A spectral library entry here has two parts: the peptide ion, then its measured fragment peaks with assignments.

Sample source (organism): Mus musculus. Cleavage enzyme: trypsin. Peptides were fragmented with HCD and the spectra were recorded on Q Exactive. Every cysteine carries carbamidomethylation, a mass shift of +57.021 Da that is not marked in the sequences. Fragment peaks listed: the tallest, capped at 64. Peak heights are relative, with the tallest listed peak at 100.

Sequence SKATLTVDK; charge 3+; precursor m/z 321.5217
mz 70.066 intensity 65
mz 72.081 intensity 24 V immonium
mz 74.060 intensity 39 y1(2+)
mz 82.066 intensity 4
mz 84.045 intensity 7
mz 84.081 intensity 63 K-17 immonium
mz 86.097 intensity 100 L/I immonium
mz 88.040 intensity 4 D immonium
mz 101.108 intensity 4 K immonium
mz 104.107 intensity 5
mz 110.071 intensity 4
mz 120.081 intensity 22
mz 127.086 intensity 4
mz 129.102 intensity 58 y1-18
mz 130.086 intensity 22 y1-17
mz 133.985 intensity 4
mz 141.102 intensity 6
mz 145.097 intensity 4 internal-AT-28
mz 147.113 intensity 40 y1
mz 155.081 intensity 9 internal-AT-18
mz 173.092 intensity 4 internal-AT
mz 173.128 intensity 19 internal-TV-28
mz 175.119 intensity 5
mz 177.102 intensity 20
mz 194.121 intensity 6
mz 195.149 intensity 17
mz 198.124 intensity 4 b2-18
mz 201.123 intensity 7 internal-TV
mz 204.622 intensity 4
mz 204.632 intensity 41
mz 205.097 intensity 5
mz 205.915 intensity 4
mz 209.092 intensity 3
mz 209.132 intensity 8
mz 216.134 intensity 6 b2
mz 226.118 intensity 8
mz 231.631 intensity 4 y4(2+)
mz 244.129 intensity 6 y2-18
mz 245.113 intensity 4 y2-17
mz 252.873 intensity 13
mz 262.139 intensity 55 y2
mz 269.160 intensity 7 b3-18
mz 272.172 intensity 12
mz 289.161 intensity 4
mz 293.898 intensity 8
mz 297.487 intensity 7
mz 297.859 intensity 4
mz 301.188 intensity 4 internal-KAT
mz 302.874 intensity 5
mz 311.171 intensity 6
mz 316.150 intensity 4 internal-TVD
mz 328.209 intensity 4
mz 329.182 intensity 11
mz 361.207 intensity 20 y3
mz 368.690 intensity 5
mz 370.208 intensity 10 b4-18
mz 388.219 intensity 18 b4
mz 397.200 intensity 12
mz 401.214 intensity 6
mz 417.256 intensity 8
mz 462.255 intensity 20 y4
mz 501.302 intensity 5 b5
mz 589.305 intensity 18
mz 793.393 intensity 4
How sure: very strong

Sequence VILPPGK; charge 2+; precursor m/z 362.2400
mz 55.055 intensity 4
mz 58.066 intensity 8
mz 62.061 intensity 2
mz 69.070 intensity 2
mz 70.065 intensity 22 P immonium
mz 72.081 intensity 56 V immonium
mz 74.060 intensity 6
mz 81.070 intensity 5
mz 84.044 intensity 3
mz 84.081 intensity 8 K-17 immonium
mz 86.096 intensity 100 L/I immonium
mz 87.044 intensity 2
mz 88.039 intensity 2
mz 98.060 intensity 2
mz 101.071 intensity 2
mz 102.091 intensity 46
mz 104.107 intensity 5
mz 110.071 intensity 4
mz 119.081 intensity 5
mz 120.080 intensity 20
mz 123.116 intensity 14
mz 126.054 intensity 3
mz 129.102 intensity 8 y1-18
mz 130.086 intensity 3 y1-17
mz 136.075 intensity 3
mz 140.143 intensity 5
mz 147.112 intensity 6 y1
mz 173.091 intensity 2
mz 175.118 intensity 3
mz 183.148 intensity 19 internal-LP-28
mz 185.164 intensity 73 a2
mz 193.138 intensity 4
mz 195.112 intensity 2 internal-PP
mz 199.180 intensity 5 internal-IL-28
mz 199.622 intensity 5 y4(2+)
mz 202.106 intensity 18
mz 204.133 intensity 5 y2
mz 204.934 intensity 9
mz 204.946 intensity 17
mz 211.143 intensity 17 internal-LP
mz 212.164 intensity 5
mz 213.159 intensity 28 b2
mz 221.127 intensity 3
mz 227.174 intensity 2 internal-IL
mz 231.112 intensity 5
mz 270.143 intensity 10
mz 283.176 intensity 3 y3-18
mz 284.185 intensity 3
mz 301.168 intensity 2
mz 301.186 intensity 30 y3
mz 302.876 intensity 4
mz 308.806 intensity 4
mz 324.802 intensity 4
mz 341.242 intensity 4
mz 380.227 intensity 6 y4-18
mz 398.238 intensity 76 y4
mz 423.320 intensity 3
mz 442.263 intensity 2
mz 458.270 intensity 6
mz 462.273 intensity 2
mz 493.311 intensity 3
mz 511.322 intensity 17 y5
mz 541.346 intensity 20
mz 585.375 intensity 6
How sure: very strong

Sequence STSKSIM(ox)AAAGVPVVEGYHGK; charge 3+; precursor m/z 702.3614
mz 146.059 intensity 5
mz 147.112 intensity 4 y1
mz 157.133 intensity 4
mz 169.133 intensity 30 internal-VP-28
mz 173.128 intensity 6 internal-SI-28
mz 174.054 intensity 5
mz 175.118 intensity 8
mz 178.052 intensity 4
mz 189.086 intensity 8 b2
mz 197.127 intensity 18 internal-VP
mz 200.102 intensity 5 internal-AAG
mz 201.122 intensity 7 internal-SI
mz 204.134 intensity 5 y2
mz 204.249 intensity 12
mz 204.261 intensity 99
mz 213.348 intensity 4
mz 216.133 intensity 5 internal-SK
mz 226.117 intensity 4
mz 296.195 intensity 9 internal-VPV
mz 302.869 intensity 8
mz 302.890 intensity 7
mz 341.193 intensity 24 y3
mz 361.150 intensity 4 internal-M(ox)AAA
mz 371.181 intensity 4
mz 376.184 intensity 11 b7(2+)
mz 403.200 intensity 5 internal-IM(ox)AA
mz 411.704 intensity 17 b8(2+)
mz 416.941 intensity 4
mz 429.210 intensity 5
mz 433.226 intensity 4
mz 441.246 intensity 4
mz 447.220 intensity 7 b9(2+)
mz 487.192 intensity 5 internal-EGYH
mz 493.258 intensity 27 y9(2+)
mz 561.276 intensity 18 y5
mz 586.311 intensity 4 b6-18
mz 632.326 intensity 4
mz 645.321 intensity 5 internal-PVVEGY
mz 667.312 intensity 5
mz 672.311 intensity 6 y6-18
mz 687.367 intensity 4 b7-64
mz 690.317 intensity 18 y6
mz 754.387 intensity 4
mz 782.379 intensity 14
mz 789.385 intensity 41 y7
mz 797.710 intensity 4
mz 822.399 intensity 13 b8
mz 888.452 intensity 8 y8
mz 893.434 intensity 8 b9
mz 938.705 intensity 4
mz 950.460 intensity 5
mz 957.493 intensity 6 b11-64
mz 961.425 intensity 4
mz 964.476 intensity 5 b10
mz 967.494 intensity 7 y9-18
mz 985.507 intensity 100 y9
mz 1003.478 intensity 7 b11-18
mz 1021.496 intensity 28 b11
mz 1056.560 intensity 4 b12-64
mz 1120.568 intensity 8 b12
mz 1213.628 intensity 4
mz 1248.577 intensity 4
mz 1484.652 intensity 4
mz 1950.323 intensity 4
How sure: very strong

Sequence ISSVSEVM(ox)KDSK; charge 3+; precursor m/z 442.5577
mz 101.071 intensity 9
mz 102.055 intensity 16 E immonium
mz 102.091 intensity 8
mz 104.107 intensity 16
mz 105.066 intensity 8
mz 110.071 intensity 40
mz 115.086 intensity 7
mz 120.080 intensity 18
mz 126.054 intensity 11
mz 129.065 intensity 11
mz 129.102 intensity 73 y1-18
mz 130.086 intensity 17 y1-17
mz 136.075 intensity 37
mz 141.102 intensity 7
mz 147.075 intensity 11
mz 147.112 intensity 27 y1
mz 153.065 intensity 9
mz 157.060 intensity 8
mz 159.112 intensity 72
mz 169.096 intensity 8
mz 173.127 intensity 41 a2
mz 175.070 intensity 17
mz 175.118 intensity 30
mz 187.107 intensity 23
mz 187.142 intensity 7
mz 189.086 intensity 7
mz 201.122 intensity 23 b2
mz 205.634 intensity 11
mz 205.646 intensity 100
mz 212.138 intensity 7
mz 216.133 intensity 9 y2-18
mz 217.081 intensity 17
mz 234.144 intensity 65 y2
mz 256.128 intensity 23
mz 276.135 intensity 12
mz 302.871 intensity 12
mz 302.887 intensity 9
mz 349.171 intensity 11 y3
mz 391.162 intensity 8 internal-M(ox)KD
mz 424.720 intensity 15
mz 433.725 intensity 7
mz 437.209 intensity 7
mz 470.224 intensity 15 y8(2+)
mz 477.265 intensity 7 y4
mz 499.297 intensity 20
mz 510.755 intensity 7 y9-18(2+)
mz 519.761 intensity 16 y9(2+)
mz 531.277 intensity 9 y10-64(2+)
mz 548.649 intensity 7
mz 560.301 intensity 10 y5-64
mz 563.274 intensity 7 y10(2+)
mz 574.791 intensity 11 y11-64(2+)
mz 586.327 intensity 19
mz 606.789 intensity 14 y11(2+)
mz 624.299 intensity 20 y5
mz 642.305 intensity 10
mz 659.369 intensity 19 y6-64
mz 706.301 intensity 10
mz 723.367 intensity 20 y6
mz 852.408 intensity 10 y7
mz 875.445 intensity 39 y8-64
mz 915.435 intensity 11
mz 921.436 intensity 10 y8-18
mz 939.441 intensity 59 y8
How sure: very strong